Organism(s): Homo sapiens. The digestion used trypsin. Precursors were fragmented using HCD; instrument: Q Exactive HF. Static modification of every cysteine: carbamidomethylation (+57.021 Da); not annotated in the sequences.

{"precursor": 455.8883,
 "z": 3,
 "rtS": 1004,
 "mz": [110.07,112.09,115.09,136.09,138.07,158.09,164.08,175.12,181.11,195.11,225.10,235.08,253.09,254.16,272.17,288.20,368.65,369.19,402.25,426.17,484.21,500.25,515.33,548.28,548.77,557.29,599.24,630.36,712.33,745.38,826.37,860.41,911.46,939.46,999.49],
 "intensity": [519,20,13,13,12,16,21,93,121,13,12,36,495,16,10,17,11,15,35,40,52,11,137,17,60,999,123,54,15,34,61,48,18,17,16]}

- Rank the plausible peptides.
  HDPRDDDLNLR
Reliability: 99%

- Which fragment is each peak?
  557.29: y9²⁺, 110.07: immonium H, 253.09: b2, 515.33: y4, 599.24: internal PRDDD, 175.12: y1, 548.77: y9-NH3²⁺, 630.36: y5, 484.21: internal DPRD, 860.41: y7, 426.17: b7²⁺, 235.08: b2-H2O, 402.25: y3, 745.38: y6, 112.09: immonium R-NH3, 288.20: y2, 548.28: y9-H2O²⁺, 158.09: y1-NH3, 254.16: internal PR, 999.49: y8-NH3, 369.19: internal DPR, 712.33: internal PRDDDL, 225.10: a2, 368.65: b6²⁺, 500.25: y8-NH3²⁺

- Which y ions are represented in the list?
  y1, y2, y3, y4, y5, y6, y7 and y9.

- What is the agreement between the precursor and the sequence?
  Computed m/z 455.8884, giving -0.2 ppm error.

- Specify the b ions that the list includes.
  b2, b6 and b7.